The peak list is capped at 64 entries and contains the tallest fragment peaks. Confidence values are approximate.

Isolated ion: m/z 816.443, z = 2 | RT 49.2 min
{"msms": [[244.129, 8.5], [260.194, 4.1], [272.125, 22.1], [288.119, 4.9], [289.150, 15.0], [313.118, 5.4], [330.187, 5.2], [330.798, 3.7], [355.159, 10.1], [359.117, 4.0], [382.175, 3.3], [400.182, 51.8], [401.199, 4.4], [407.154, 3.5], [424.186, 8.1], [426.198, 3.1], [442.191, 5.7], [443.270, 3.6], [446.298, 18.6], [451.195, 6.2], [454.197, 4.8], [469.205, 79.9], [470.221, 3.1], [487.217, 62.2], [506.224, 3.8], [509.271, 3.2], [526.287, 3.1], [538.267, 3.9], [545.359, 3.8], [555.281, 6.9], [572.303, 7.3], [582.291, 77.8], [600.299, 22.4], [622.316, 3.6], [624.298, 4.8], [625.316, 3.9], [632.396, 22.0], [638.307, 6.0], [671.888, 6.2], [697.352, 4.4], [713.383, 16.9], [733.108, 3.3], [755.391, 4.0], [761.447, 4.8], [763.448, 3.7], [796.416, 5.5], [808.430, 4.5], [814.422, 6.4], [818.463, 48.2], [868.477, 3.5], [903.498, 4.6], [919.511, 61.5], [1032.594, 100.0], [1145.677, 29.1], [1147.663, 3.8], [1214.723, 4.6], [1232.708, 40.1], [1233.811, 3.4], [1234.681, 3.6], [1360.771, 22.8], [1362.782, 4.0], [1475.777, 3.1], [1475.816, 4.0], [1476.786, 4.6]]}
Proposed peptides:
- (cam)-VDQSILTGESVSVIK | 0.90
PTMs: carbamidomethylation on the N-terminus
Formula: C70H122N18O26
Measured neutral mass: 1630.871 Da
Order not fixed by the main ion series: S12-V13, I14-K15
Labelled peaks: a2 (244.13); y2 (260.19); b2 (272.13); internal TGE (288.12); b3-H2O (382.18); b3 (400.18); y4 (446.30); b4-H2O (469.21); b4 (487.22); y5 (545.36); a5 (572.30); b5-H2O (582.29); b5 (600.30); y6 (632.40); y13-H2O 2+ (671.89); b6 (713.38); y7 (761.45); b7-H2O (796.42); b7 (814.42); y8 (818.46); y9 (919.51); y10 (1032.59); y11 (1145.68); y12 (1232.71); y13 (1360.77); y14 (1475.78); y14 isotope (1476.79)

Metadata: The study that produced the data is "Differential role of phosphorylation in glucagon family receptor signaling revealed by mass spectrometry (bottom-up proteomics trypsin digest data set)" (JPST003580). Organism: Homo sapiens. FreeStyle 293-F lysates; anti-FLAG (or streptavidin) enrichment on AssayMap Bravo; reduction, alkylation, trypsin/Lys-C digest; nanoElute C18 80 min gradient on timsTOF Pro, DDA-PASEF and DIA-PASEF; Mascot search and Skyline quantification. Recorded for this sample: strain: FreeStyle 293-F; material: cells; treatment: glucagon (1-29); dose: 1 µM; time: 10 min. The proteins were cleaved with trypsin.